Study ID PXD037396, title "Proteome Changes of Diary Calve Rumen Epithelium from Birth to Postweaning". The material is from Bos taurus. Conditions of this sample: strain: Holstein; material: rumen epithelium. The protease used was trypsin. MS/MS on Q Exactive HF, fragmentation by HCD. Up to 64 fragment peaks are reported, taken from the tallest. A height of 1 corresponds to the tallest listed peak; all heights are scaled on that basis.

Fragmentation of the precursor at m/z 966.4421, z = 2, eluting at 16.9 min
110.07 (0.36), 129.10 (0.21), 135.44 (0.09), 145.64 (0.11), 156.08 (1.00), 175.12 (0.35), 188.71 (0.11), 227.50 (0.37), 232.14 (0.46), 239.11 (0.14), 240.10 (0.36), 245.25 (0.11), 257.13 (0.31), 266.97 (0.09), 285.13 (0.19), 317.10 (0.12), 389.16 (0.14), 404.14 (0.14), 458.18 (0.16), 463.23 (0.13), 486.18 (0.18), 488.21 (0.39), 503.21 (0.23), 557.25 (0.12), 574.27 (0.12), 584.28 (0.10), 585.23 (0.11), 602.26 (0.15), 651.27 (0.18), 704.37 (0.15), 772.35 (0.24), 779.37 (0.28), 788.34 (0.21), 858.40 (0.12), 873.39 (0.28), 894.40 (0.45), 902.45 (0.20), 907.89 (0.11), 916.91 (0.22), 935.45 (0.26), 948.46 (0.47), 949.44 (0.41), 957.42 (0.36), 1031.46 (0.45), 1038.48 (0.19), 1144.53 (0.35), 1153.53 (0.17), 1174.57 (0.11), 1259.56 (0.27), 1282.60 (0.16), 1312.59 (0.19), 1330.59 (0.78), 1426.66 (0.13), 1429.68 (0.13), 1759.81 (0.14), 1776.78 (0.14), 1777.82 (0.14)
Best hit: VSSDNVADLHDKYSGSTH [very strong]
Modifications: none; Formula: C80H122N24O32; Monoisotopic mass: 1930.8657 Da; Backbone bonds with an ion: 14 of 17; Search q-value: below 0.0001; Taxon: Bos taurus
Peak assignments: 156.08 y1, 257.13 y2, 488.21 y5, 651.27 y6, 779.37 y7, 894.40 y8, 1031.46 y9, 1144.53 y10, 1259.56 y11, 1330.59 y12, 1429.68 y13, 772.35 y14²⁺, 873.39 y16²⁺, 916.91 y17²⁺, 389.16 b4, 503.21 b5, 788.34 b8, 1038.48 b10, 1153.53 b11, 1776.78 b17, 239.11 y2-H2O, 1312.59 y12-H2O, 907.89 y17-H2O²⁺, 486.18 b5-NH3, 1426.66 b13-H2O, 1759.81 b17-NH3, 957.42 precursor-H2O²⁺, 404.14 internal-SSDN, 110.07 immonium H